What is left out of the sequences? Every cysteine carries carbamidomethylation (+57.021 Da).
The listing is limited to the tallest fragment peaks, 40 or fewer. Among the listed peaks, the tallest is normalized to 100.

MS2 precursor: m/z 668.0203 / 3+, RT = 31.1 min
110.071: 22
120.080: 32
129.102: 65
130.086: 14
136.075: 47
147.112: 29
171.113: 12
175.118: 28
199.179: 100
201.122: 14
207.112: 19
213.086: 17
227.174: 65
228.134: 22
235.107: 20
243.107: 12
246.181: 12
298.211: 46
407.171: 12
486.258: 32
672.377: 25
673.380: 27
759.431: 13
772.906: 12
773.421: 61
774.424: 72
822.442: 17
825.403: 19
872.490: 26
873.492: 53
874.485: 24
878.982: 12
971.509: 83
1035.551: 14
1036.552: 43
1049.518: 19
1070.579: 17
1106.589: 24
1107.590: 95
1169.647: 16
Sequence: LNQACFVVVPDANKAEVK
Conf.: probable
Modifications: only the fixed ones | Formula: C88H144N24O27S | Error: +1.9 ppm | Matched intensity: 30% | Cleavages seen: 7 of 17
Interpreted peaks:
110.071: 22 n/a
120.080: 32 Imm-F
129.102: 65 y1-H2O
130.086: 14 y1-NH3
136.075: 47 n/a
147.112: 29 y1
171.113: 12 n/a
175.118: 28 n/a
199.179: 100 n/a
201.122: 14 n/a
207.112: 19 n/a
213.086: 17 n/a
227.174: 65 n/a
228.134: 22 b2
235.107: 20 n/a
243.107: 12 n/a
246.181: 12 y2
298.211: 46 internal VVV
407.171: 12 internal CFV
486.258: 32 y9^2
672.377: 25 n/a
673.380: 27 n/a
759.431: 13 y7
772.906: 12 n/a
773.421: 61 n/a
774.424: 72 n/a
822.442: 17 n/a
825.403: 19 n/a
872.490: 26 n/a
873.492: 53 n/a
874.485: 24 n/a
878.982: 12 n/a
971.509: 83 y9
1035.551: 14 n/a
1036.552: 43 n/a
1049.518: 19 n/a
1070.579: 17 y10
1106.589: 24 n/a
1107.590: 95 n/a
1169.647: 16 y11

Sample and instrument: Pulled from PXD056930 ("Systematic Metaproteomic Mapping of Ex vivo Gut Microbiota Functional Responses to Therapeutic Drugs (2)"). Recorded for this sample: organism: human gut metagenome; material: feces (ex vivo cultured gut microbiota). The digest was prepared with trypsin. Instrument: Orbitrap Exploris 480 (fragmentation by HCD).